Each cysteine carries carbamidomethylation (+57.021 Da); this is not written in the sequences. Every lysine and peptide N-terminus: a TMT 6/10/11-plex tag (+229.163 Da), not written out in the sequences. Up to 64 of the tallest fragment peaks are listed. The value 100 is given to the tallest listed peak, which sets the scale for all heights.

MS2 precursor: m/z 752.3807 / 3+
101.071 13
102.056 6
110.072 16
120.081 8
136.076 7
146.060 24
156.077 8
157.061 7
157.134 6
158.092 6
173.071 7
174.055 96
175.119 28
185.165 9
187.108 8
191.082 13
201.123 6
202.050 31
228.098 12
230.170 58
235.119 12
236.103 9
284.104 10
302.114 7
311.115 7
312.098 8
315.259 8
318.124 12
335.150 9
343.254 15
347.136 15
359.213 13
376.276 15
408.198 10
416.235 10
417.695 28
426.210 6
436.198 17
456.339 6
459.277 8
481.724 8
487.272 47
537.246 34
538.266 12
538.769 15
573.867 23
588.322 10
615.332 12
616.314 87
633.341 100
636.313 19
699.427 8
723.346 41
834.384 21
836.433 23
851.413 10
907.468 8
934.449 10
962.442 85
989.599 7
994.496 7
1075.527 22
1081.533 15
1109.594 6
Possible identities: {"EGAEW(+31.99)QLVSSAISVTTCR": "90%"}
Elemental formula: C92[13C]4H156N25[15N]O34S
Calculated monoisotopic mass: 2254.1103 Da
Cleavages seen: 17 of 17
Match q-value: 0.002
Source protein: Titin (Ttn, A2ASS6)
Location: 32556-32573
Species: Mus musculus
Peak labels: 616.314 b4 | 962.442 b6 | 230.170 cleaved tag | 487.272 b3 | 723.346 y6 | 537.246 y4 | 175.119 y1 | 836.433 y7 | 1075.527 b7 | 834.384 b5 | 636.313 y5 | 436.198 y3 | 347.136 W(+31.99)Q internal | 1081.533 y10 | 359.213 b1 | 101.071 immonium Q | 318.124 y2-NH3 | 588.322 a4 | 934.449 a6 | 416.235 b2 | 335.150 y2 | 187.108 VS internal | 907.468 y8 | 459.277 a3 | 994.496 y9 | 102.056 immonium E | 158.092 y1-NH3 | 201.123 IS internal

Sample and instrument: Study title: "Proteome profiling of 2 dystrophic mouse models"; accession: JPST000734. The origin of the sample is Mus musculus. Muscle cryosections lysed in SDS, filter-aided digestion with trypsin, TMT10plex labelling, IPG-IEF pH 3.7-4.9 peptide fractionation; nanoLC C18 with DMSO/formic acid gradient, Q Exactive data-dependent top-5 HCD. Experimental condition: strain: C57BL/6 background; material: tibialis anterior muscle; health: mixed: healthy and Duchenne muscular dystrophy models; time: 80 weeks of age; multiplexed genotypes: wild type, mdx, mdx52 (3 mice each); fraction: IEF fraction 46. The digestion used trypsin. The fragmentation method was HCD, and the measurements were made on Q Exactive.